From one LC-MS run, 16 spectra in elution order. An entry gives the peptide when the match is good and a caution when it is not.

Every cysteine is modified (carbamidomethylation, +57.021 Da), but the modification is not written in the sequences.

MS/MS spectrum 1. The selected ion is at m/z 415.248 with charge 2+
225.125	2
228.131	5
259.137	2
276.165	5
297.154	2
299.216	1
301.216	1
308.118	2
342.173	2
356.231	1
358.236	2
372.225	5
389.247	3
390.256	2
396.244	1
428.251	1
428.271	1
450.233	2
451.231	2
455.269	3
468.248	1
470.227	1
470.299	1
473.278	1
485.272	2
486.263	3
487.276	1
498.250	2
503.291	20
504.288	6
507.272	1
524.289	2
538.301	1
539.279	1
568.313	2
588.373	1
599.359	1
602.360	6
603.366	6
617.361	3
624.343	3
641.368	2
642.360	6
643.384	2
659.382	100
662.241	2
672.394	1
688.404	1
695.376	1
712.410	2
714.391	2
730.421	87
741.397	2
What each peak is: 228.131: b3; 259.137: y2-NH3; 276.165: y2; 342.173: int(AGVN); 372.225: y3-NH3; 389.247: y3; 428.251: int(VNIT); 486.263: y4-NH3; 503.291: y4; 602.360: y5; 641.368: y6-H2O; 642.360: y6-NH3; 659.382: y6; 712.410: y7-H2O; 730.421: y7
First choice: VAGVNITR
Confidence in the match: 99%
Molecular formula: C35H64N12O11

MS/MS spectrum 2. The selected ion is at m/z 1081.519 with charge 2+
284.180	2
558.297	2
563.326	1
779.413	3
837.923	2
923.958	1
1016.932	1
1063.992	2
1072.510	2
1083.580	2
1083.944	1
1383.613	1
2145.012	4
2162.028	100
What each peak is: 563.326: y4; 779.413: y6; 923.958: y16(2+); 1072.510: prec-H2O(2+); 1383.613: b13; 2162.028: prec
First choice: NNSGEQNNNIAQVESKPYR
Confidence in the match: 60%

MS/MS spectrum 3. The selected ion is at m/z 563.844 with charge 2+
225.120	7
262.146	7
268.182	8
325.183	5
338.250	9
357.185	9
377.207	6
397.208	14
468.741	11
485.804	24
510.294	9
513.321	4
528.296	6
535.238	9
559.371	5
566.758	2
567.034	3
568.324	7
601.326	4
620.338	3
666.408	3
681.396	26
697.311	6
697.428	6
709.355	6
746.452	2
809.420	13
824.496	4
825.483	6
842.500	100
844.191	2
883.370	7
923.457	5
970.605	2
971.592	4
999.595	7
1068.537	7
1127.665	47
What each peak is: 397.208: int(PADI); 485.804: y9(2+); 510.294: int(PADII); 681.396: b7; 824.496: y8-H2O; 825.483: y8-NH3; 842.500: y8; 970.605: y9
First choice: GVKPADIIVSK
Confidence in the match: 90%
Molecular formula: C51H91N13O15

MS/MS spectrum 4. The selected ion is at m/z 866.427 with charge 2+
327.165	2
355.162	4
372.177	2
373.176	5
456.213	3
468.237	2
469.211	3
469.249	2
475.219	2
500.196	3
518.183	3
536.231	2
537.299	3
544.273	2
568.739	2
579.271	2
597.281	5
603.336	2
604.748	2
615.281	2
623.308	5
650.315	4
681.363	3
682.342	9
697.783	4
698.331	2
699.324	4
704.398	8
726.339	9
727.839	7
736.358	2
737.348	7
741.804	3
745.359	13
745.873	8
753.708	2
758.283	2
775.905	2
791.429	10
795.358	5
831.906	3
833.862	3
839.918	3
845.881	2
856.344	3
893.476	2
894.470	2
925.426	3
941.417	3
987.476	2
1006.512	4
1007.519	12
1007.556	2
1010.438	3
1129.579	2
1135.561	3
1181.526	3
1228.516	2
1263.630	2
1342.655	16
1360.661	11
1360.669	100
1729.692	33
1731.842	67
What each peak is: 355.162: int(EPQ); 372.177: b3; 579.271: b5-H2O; 597.281: b5; 603.336: y5; 623.308: y11-H2O(2+); 698.331: a6; 704.398: y6; 726.339: b6; 736.358: y13-H2O(2+); 745.359: y13(2+); 791.429: y7; 941.417: b8; 1006.512: y9; 1010.438: b9-H2O; 1135.561: y10; 1263.630: y11; 1342.655: y12-H2O; 1360.669: y12; 1731.842: prec
First choice: ELEPQENTSTSELVR
Confidence in the match: 99%
Molecular formula: C71H118N20O30

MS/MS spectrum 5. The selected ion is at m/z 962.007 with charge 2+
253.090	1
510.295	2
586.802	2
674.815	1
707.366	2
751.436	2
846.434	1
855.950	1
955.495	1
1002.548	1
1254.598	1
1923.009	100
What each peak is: 510.295: y4; 586.802: b11(2+); 707.366: b13(2+); 751.436: y6; 846.434: y15-H2O(2+); 1002.548: y8; 1254.598: y10; 1923.009: prec
First choice: NVIVVSGHDHNLQYISK
Confidence in the match: 90%
Molecular formula: C85H135N25O26

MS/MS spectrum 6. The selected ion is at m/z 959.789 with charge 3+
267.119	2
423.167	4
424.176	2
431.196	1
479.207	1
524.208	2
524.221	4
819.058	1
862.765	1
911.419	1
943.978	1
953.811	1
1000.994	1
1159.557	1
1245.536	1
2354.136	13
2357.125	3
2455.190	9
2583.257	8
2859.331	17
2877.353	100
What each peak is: 267.119: a2; 423.167: b3; 524.221: b4; 1245.536: b22(2+); 2354.136: y21; 2455.190: y22; 2583.257: y23; 2877.353: prec
First choice: YMQTPQENASGYDQNSPINHVDKLK
Confidence in the match: 60%

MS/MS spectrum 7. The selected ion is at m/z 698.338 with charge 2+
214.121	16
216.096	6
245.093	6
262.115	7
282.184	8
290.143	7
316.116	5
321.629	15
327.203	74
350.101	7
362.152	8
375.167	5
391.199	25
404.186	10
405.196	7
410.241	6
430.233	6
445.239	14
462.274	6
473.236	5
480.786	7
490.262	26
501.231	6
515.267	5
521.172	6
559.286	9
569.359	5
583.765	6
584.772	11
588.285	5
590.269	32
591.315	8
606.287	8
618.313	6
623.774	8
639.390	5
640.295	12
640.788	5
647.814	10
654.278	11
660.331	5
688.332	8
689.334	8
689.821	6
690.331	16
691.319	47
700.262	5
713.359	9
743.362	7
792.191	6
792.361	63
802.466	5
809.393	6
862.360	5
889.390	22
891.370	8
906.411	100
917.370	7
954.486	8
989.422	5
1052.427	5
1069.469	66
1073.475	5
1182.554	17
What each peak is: 214.121: b2; 327.203: b3; 375.167: int(NLM(ox)); 410.241: b4-CH4SO; 640.295: y10-NH3(2+); 689.334: prec-H2O(2+); 689.821: prec-NH3(2+); 1069.469: y8; 1182.554: y9
First choice: VNLM(ox)FFGNFYK
Confidence in the match: 60%

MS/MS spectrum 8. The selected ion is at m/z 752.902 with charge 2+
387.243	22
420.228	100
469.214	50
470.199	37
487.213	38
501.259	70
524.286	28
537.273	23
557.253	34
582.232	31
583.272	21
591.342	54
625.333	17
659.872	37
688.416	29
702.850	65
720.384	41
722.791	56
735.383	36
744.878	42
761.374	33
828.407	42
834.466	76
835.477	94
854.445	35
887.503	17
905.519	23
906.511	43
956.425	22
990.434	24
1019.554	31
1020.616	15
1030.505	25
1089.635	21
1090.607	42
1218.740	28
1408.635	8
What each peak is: 420.228: y4; 469.214: b5-H2O; 470.199: b5-NH3; 487.213: b5; 583.272: b6-NH3; 659.872: y13(2+); 834.466: y8; 854.445: b9-NH3; 887.503: y9-H2O; 905.519: y9; 1089.635: y11
First choice: GETQALATVTLGTSR
Confidence in the match: 90%
Molecular formula: C62H109N19O24

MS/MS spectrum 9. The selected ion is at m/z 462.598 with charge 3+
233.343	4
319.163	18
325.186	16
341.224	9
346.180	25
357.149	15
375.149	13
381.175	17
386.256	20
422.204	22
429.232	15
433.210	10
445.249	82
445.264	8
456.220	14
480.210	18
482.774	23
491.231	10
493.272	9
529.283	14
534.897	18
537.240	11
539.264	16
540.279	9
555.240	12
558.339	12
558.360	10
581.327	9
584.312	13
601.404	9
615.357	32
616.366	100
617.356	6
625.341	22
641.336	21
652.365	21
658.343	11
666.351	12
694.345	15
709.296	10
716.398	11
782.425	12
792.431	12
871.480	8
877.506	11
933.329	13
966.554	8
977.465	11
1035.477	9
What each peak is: 346.180: y3; 445.249: y4; 558.339: y5; 615.357: y6; 652.365: b7-H2O; 716.398: y7
First choice: VALTGDLTGIVNGR
Confidence in the match: 90%
Molecular formula: C59H104N18O20

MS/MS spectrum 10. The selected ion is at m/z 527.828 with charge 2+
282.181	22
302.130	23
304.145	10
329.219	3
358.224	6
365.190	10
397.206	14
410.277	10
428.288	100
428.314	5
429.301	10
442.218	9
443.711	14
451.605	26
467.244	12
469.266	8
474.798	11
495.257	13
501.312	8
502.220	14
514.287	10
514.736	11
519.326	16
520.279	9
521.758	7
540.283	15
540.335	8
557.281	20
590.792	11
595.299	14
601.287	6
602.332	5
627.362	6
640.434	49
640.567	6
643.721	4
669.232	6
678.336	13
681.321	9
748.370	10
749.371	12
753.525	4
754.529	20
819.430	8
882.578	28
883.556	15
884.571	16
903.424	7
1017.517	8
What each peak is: 282.181: int(PLA); 302.130: b3; 397.206: b4-H2O; 410.277: y4-H2O; 428.288: y4; 627.362: b6; 640.434: y6; 753.525: y7; 882.578: y8
First choice: TAELLVPLAK
Confidence in the match: 90%
Molecular formula: C49H87N11O14

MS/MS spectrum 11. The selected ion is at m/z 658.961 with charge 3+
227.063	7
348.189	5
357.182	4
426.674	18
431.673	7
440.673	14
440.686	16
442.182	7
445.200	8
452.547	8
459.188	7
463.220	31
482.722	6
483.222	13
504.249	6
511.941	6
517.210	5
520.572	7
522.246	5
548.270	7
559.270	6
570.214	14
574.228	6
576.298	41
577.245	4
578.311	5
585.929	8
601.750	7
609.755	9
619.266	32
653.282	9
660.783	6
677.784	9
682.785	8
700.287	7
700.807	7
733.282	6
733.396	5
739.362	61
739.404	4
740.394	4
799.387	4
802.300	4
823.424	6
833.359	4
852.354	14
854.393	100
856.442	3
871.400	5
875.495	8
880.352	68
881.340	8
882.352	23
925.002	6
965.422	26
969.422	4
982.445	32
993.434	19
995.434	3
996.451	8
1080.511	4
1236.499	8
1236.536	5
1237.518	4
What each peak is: 348.189: y3; 431.673: b7-H2O(2+); 440.673: b7(2+); 445.200: y4-H2O; 463.220: y4; 482.722: y8-H2O(2+); 483.222: y8-NH3(2+); 504.249: int(FLQD); 548.270: y9(2+); 559.270: y5-NH3; 570.214: b5; 576.298: y5; 577.245: int(HEYF); 609.755: b10-H2O(2+); 653.282: prec-NH3(3+); 700.287: b11(2+); 733.282: b6; 739.362: y6; 852.354: a7; 854.393: y7; 871.400: y14-NH3(2+); 880.352: b7; 965.422: y8-NH3; 982.445: y8; 993.434: b8; 1236.499: b10
First choice: TDSHEYFLQDYLDSNK
Confidence in the match: 99%
Molecular formula: C87H123N21O32

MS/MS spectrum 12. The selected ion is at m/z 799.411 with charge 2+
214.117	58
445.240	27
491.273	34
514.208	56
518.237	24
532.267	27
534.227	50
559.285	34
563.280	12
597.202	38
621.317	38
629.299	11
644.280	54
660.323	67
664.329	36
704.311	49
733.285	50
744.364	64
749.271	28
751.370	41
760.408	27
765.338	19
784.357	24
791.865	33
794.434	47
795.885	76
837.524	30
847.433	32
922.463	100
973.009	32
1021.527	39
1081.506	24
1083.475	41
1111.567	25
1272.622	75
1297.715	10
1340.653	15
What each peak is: 214.117: b2; 532.267: y4; 559.285: b5-H2O; 660.323: y5; 922.463: y7; 1021.527: y8
First choice: VNLYSVYVQDEIR
Confidence in the match: 90%
Molecular formula: C72H112N18O23

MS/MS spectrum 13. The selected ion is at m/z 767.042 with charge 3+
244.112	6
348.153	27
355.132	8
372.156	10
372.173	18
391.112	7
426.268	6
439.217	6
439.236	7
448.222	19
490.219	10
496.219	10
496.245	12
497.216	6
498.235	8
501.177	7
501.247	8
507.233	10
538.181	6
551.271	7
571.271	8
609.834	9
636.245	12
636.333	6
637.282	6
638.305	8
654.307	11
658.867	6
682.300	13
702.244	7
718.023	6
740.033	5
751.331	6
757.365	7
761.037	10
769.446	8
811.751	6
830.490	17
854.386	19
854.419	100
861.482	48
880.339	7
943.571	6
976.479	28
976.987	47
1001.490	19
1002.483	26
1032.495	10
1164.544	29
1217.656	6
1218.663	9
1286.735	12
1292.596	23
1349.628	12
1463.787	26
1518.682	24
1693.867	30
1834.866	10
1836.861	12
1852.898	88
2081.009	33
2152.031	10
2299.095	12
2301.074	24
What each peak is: 348.153: b3; 636.333: y5; 658.867: y12(2+); 761.037: prec-H2O(3+); 861.482: y7; 976.479: y17(2+); 976.987: y17(2+) M+1; 1032.495: y18-NH3(2+); 1217.656: y11; 1218.663: y11 M+1; 1463.787: y13; 1518.682: b14-NH3; 1834.866: y16-H2O; 1852.898: y16; 2081.009: y18; 2152.031: y19; 2299.095: prec
First choice: FAEVCNDFVGADLPKDINFK
Confidence in the match: 90%
Molecular formula: C104H155N25O32S

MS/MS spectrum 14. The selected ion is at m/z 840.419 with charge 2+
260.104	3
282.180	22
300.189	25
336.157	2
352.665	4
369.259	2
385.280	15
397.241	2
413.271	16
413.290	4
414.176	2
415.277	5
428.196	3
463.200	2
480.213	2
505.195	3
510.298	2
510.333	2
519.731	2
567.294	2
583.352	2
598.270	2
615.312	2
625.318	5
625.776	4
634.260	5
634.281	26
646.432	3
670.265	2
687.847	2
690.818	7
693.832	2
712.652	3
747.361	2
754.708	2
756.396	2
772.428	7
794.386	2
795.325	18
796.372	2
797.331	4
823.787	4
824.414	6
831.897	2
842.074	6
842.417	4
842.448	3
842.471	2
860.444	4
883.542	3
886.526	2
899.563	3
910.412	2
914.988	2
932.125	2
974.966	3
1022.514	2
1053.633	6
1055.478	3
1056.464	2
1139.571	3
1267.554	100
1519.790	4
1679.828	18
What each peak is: 260.104: int(GMA); 282.180: b3-H2O; 300.189: b3; 385.280: a4; 413.271: b4; 510.333: b5; 519.731: y9-NH3(2+); 625.776: y11-NH3(2+); 634.281: y11(2+); 690.818: y12(2+); 747.361: y13(2+); 772.428: b7; 795.325: y7; 831.897: prec-NH3(2+); 1055.478: y9; 1267.554: y11; 1679.828: prec
First choice: VSLIPDFISNCGMAR
Confidence in the match: 99%
Molecular formula: C72H118N20O22S2

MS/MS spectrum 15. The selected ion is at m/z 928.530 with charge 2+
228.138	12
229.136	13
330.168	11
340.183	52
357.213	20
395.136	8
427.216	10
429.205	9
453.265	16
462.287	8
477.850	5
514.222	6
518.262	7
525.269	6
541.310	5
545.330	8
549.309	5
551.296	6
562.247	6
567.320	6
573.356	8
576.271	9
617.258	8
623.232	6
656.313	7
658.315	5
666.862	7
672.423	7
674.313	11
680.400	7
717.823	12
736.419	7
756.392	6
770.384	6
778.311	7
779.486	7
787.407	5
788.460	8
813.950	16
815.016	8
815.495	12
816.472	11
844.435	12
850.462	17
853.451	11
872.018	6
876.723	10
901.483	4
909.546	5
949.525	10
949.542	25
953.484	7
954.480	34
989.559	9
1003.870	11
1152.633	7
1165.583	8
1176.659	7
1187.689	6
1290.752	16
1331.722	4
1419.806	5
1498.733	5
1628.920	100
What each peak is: 228.138: b2; 549.309: b5-H2O; 567.320: b5; 680.400: b6; 850.462: y7; 949.542: y8; 989.559: b9-NH3; 1176.659: y10; 1628.920: y14
First choice: NIPIEINLVSNEFILK
Confidence in the match: 90%
Molecular formula: C86H142N20O25

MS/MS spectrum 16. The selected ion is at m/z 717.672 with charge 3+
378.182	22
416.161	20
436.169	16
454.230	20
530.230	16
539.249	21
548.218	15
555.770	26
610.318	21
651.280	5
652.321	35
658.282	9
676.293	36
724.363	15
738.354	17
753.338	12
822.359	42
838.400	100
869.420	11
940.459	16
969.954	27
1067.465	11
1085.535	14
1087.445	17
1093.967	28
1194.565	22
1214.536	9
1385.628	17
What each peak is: 416.161: b4-H2O; 530.230: b5-NH3; 539.249: int(YLDF); 652.321: y5; 658.282: b6-H2O; 676.293: b6; 738.354: y12(2+); 838.400: y7; 1067.465: b9; 1214.536: b10
First choice: NTSMLEYLDFVDAYLDNK
Confidence in the match: 90%
Molecular formula: C96H143N21O33S

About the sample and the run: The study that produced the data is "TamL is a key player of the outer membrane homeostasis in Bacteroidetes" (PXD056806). Sampled organism(s): Flavobacterium johnsoniae. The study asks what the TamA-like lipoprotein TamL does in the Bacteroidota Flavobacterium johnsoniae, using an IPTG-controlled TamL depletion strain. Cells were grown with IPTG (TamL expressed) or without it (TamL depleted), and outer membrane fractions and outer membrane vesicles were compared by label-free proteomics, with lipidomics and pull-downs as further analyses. Sample conditions: medium: CYE medium. Digestion was done with trypsin. Instrument = timsTOF Pro.